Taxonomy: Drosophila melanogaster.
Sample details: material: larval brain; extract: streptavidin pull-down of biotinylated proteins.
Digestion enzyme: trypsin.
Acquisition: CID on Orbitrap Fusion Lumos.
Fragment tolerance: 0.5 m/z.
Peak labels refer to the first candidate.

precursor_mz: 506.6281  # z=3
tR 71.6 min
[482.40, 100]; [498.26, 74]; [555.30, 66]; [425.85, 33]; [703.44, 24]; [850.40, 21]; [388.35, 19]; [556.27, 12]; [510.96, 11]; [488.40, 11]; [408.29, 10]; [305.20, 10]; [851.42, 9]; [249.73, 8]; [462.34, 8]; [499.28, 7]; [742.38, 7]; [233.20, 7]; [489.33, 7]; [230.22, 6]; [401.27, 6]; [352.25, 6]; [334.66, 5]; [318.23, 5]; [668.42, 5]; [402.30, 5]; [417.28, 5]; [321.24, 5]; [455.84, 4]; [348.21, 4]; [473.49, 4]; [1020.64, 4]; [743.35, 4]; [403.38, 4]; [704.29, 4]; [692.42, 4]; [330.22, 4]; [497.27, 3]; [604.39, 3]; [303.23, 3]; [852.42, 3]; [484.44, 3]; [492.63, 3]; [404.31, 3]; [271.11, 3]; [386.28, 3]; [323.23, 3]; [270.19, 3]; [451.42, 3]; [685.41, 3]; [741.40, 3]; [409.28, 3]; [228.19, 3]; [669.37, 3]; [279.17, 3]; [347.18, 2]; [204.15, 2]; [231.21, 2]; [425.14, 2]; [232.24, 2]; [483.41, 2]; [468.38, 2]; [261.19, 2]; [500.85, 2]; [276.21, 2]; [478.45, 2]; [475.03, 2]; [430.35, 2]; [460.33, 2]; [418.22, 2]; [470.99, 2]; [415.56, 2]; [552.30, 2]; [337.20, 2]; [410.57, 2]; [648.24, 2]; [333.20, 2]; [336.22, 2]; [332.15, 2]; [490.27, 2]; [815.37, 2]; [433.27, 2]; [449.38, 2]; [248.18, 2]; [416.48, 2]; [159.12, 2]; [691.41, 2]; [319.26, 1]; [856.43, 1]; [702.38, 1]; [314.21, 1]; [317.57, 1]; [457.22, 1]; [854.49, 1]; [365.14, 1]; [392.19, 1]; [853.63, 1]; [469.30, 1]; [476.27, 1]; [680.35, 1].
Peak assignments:
  482.40 b6++
  498.26 y4
  555.30 y5
  425.85 b5++
  703.44 b4
  850.40 b5
  556.27 y5 M+1
  510.96 b7++
  408.29 y7++
  851.42 b5 M+1
  249.73 y4++
  499.28 y4 M+1
  401.27 y3
  334.66 y6++
  668.42 y6
  1020.64 b7
  704.29 b4 M+1
  604.39 b3
  685.41 b4-H2O
  669.37 y6 M+1
Candidate: [TMTpro]-EGLVFLGPPER
Confidence: 0.98
Chemical formula: C64[13C]7H113N15[15N]2O19
Monoisotopic mass: 1516.8574 Da
Precursor mass error: +3.3 ppm
Explained intensity: 62%
Backbone bonds with an ion: 6 of 10
Observed mass: 1516.862 Da